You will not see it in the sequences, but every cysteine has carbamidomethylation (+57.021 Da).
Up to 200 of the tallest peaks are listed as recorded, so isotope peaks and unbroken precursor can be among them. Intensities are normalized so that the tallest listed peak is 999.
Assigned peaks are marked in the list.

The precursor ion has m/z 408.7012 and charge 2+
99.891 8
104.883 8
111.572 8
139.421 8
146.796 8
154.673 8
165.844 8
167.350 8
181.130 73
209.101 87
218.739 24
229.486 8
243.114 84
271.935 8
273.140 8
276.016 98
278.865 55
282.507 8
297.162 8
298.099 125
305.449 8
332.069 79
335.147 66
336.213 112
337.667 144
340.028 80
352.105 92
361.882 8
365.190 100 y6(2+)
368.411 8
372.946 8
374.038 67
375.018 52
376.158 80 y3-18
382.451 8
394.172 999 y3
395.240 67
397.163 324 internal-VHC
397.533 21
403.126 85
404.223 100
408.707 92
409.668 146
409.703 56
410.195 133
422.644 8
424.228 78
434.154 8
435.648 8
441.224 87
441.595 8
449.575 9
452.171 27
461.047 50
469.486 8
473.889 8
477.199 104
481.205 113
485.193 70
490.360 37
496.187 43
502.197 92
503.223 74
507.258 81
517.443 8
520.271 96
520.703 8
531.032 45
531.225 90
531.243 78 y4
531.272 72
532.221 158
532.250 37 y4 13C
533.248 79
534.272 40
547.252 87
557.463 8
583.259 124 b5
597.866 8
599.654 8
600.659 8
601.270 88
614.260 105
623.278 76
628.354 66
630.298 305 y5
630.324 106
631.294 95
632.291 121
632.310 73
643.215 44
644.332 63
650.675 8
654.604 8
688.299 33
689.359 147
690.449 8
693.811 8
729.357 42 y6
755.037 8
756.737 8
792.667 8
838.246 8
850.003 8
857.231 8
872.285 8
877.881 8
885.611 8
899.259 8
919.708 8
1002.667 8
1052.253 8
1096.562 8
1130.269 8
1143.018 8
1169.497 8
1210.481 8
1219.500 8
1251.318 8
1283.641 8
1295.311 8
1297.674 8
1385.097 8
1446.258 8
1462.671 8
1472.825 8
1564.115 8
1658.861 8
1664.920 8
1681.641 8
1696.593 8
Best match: SVVHCSK (prob. 98%)
Mods: only the fixed ones
Error: -9.9 ppm
Matched intensity: 29%
Protein's organism: Homo sapiens
Neutral mass: 815.388 Da

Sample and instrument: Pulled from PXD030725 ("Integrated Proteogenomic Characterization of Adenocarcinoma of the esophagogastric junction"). The sample derives from Homo sapiens. The sample: material: esophagogastric junction tissue. Digested with trypsin. MS used: autoflex.